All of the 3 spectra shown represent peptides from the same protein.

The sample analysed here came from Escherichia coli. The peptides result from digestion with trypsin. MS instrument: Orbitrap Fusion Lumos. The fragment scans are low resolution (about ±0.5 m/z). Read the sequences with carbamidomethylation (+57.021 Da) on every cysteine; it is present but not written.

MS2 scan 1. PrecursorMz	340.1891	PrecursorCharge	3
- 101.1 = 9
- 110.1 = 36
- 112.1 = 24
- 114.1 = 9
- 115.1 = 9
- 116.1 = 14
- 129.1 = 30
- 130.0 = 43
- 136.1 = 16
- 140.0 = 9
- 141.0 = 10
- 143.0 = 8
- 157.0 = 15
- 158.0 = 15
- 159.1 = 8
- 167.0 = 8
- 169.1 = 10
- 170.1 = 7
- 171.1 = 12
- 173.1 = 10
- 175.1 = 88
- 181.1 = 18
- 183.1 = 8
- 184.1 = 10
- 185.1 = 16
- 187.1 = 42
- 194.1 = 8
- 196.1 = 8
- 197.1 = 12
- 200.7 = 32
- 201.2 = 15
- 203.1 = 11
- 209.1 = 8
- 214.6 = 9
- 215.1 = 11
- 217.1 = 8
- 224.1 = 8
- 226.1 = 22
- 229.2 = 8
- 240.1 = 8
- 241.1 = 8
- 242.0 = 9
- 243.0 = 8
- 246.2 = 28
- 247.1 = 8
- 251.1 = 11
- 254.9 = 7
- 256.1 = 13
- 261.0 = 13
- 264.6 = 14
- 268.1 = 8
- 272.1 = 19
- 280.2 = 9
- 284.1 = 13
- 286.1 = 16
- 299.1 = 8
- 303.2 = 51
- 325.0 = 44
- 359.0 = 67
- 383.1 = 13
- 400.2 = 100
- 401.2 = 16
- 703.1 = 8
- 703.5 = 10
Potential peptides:
1. TTLSTDPKR [0.98]
Assigned peaks:
  175.1 y1
  303.2 y2
  400.2 y3
  200.7 y3++
  703.5 y6
  203.1 b2
  359.0 b7++
  286.1 y2-NH3
  185.1 b2-H2O
  401.2 y3 isotope

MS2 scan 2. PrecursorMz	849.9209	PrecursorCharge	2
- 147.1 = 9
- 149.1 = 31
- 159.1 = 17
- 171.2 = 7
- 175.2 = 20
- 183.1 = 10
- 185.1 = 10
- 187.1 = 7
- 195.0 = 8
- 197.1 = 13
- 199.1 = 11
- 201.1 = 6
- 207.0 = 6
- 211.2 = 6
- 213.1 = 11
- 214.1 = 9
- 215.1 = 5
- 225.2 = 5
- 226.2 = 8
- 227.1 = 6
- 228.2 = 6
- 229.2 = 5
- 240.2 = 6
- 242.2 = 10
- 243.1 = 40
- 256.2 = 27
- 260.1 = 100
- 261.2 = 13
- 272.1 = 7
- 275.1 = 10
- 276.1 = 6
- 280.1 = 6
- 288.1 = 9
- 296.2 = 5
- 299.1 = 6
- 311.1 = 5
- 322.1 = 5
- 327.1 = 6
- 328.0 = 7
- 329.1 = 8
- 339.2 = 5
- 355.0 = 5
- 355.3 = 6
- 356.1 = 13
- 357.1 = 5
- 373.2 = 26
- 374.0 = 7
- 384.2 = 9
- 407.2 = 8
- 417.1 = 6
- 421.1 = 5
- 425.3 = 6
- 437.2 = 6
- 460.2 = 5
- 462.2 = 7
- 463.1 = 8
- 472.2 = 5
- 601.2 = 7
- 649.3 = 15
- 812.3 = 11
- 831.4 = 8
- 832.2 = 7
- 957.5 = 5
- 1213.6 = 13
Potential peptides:
1. MQLIGGTWYGGEMKK [0.99]
Assigned peaks:
  147.1 y1
  275.1 y2
  649.3 y6
  812.3 y7
  1213.6 y11
  260.1 b2
  373.2 b3
  242.2 b2-H2O
  243.1 b2-NH3
  356.1 b3-NH3
  159.1 W immonium

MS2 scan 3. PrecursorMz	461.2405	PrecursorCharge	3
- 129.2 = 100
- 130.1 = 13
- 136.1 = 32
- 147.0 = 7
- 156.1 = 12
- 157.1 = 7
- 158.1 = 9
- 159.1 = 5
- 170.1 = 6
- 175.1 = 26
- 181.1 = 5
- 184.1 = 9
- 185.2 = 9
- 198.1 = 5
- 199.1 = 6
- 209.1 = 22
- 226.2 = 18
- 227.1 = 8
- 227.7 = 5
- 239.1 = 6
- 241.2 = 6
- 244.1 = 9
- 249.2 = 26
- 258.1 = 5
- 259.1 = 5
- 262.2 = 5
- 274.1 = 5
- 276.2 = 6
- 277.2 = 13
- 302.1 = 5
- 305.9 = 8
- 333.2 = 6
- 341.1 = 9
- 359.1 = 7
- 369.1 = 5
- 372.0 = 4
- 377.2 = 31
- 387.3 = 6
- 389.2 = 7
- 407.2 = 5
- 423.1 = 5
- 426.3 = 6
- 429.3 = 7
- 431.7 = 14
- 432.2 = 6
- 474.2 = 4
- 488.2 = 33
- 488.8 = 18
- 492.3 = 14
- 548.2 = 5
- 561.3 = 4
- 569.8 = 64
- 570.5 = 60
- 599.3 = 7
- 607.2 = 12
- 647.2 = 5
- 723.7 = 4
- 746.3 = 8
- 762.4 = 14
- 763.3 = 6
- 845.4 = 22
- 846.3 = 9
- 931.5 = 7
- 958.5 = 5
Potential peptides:
1. DKYIVRDDTTR [0.99]
Assigned peaks:
  175.1 y1
  276.2 y2
  377.2 y3
  492.3 y4
  607.2 y5
  431.7 y7++
  488.2 y8++
  569.8 y9++
  244.1 b2
  407.2 b3
  158.1 y1-NH3
  845.4 y7-NH3
  958.5 y8-NH3
  226.2 b2-H2O
  389.2 b3-H2O
  136.1 Y immonium
  846.3 y7-NH3 isotope

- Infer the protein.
  Phosphoenolpyruvate carboxykinase (ATP) (pckA, Q8X733).

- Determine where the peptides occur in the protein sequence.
  DKYIVRDDTTR (69-79), MQLIGGTWYGGEMKK (199-213), TTLSTDPKR (255-263).

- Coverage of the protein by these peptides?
  The sequence coverage is 35 of 540 residues, equal to 6%.